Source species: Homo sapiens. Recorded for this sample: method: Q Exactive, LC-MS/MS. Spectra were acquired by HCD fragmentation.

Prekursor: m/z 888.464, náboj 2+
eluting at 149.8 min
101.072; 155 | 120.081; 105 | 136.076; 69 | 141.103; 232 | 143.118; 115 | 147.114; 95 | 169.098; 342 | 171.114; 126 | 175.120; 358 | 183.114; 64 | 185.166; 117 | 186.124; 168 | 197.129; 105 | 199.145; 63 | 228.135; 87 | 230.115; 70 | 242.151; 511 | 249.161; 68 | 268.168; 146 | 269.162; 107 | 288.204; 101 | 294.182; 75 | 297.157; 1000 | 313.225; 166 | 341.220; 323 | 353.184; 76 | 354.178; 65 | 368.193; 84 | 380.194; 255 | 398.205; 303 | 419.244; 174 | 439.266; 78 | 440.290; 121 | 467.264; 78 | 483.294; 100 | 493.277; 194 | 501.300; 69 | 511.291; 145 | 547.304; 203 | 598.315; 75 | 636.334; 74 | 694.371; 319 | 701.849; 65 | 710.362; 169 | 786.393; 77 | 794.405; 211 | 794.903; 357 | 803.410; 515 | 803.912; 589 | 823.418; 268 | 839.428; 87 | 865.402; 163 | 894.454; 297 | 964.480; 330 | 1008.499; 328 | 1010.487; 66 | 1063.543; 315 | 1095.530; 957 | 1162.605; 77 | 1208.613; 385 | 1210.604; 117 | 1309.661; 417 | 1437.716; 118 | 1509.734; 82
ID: VAPAQTLSNAEFQMLR
Chance of being right: 0.99
Modifications: none | Chemical formula: C77H126N22O24S | Calculated mass: 1774.9036 Da | Intensity explained: 66% | Protein: Carbamoyl-phosphate synthase [ammonia], mitochondrial (CPS1, P31327) | Measured neutral mass: 1774.913 Da | Order not shown by the fragments: V1-A2
Explained peaks: y(1) at 175.12, y(2) at 288.20, y(3) at 419.24, y(4) at 547.30, y(5) at 694.37, y(6) at 823.42, y(7) at 894.45, y(8) at 1008.50, y(9) at 1095.53, y(10) at 1208.61, y(11) at 1309.66, y(12) at 1437.72, y(14)(2+) at 803.41, b(2) at 171.11, b(3) at 268.17, b(5) at 467.26, y(12)-18(2+) at 710.36, y(14)-18(2+) at 794.41, y(14)-17(2+) at 794.90, a(2) at 143.12, a(5) at 439.27, internal-AP-28 at 141.10, internal-AP at 169.10, internal-QT at 230.12, internal-PAQ at 297.16, internal-APAQ at 368.19, internal-PAQT at 398.21, internal-PAQTL at 511.29, Q immonium at 101.07, F immonium at 120.08, y(14)(2+) 13C at 803.91